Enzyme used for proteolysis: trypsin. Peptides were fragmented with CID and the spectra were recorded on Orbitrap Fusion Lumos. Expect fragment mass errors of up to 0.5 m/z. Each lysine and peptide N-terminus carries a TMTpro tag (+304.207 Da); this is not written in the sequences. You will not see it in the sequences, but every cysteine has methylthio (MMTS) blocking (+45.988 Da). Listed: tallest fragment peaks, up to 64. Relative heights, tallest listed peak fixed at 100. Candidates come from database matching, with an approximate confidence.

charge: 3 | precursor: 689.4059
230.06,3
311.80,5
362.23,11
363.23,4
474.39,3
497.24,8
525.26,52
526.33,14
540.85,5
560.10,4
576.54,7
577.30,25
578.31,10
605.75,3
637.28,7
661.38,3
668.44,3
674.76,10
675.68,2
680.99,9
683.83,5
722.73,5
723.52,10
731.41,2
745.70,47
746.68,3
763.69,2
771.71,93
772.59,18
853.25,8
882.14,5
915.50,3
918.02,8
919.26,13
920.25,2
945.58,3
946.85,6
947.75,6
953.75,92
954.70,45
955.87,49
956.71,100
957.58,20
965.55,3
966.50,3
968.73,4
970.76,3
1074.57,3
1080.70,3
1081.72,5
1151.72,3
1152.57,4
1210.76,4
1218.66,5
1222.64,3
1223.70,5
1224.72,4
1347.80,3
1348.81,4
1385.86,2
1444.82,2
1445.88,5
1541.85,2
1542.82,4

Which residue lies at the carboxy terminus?
Arginine, i.e. R.

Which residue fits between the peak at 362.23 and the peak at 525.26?
Here the gap is 163.03, a match for tyrosine (Y) with its residue mass of 163.06.

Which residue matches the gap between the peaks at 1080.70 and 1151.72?
They sit 71.02 apart, and that matches alanine (A) (residue mass 71.04).

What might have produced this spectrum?
GYPPPVAAKPTFGR
Match confidence: very high
Not ruled out: none close

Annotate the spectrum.
362.23 [b1] | 497.24 [a2] | 525.26 [b2] | 526.33 [b2 isotope] | 540.85 [y7^2] | 576.54 [y8^2] | 577.30 [y5] | 578.31 [y5 isotope] | 674.76 [y10^2] | 745.70 [b9^2] | 771.71 [y12^2] | 853.25 [y13^2] | 915.50 [b6] | 918.02 [b12^2] | 1080.70 [y7] | 1151.72 [y8] | 1347.80 [y10] | 1444.82 [y11] | 1541.85 [y12]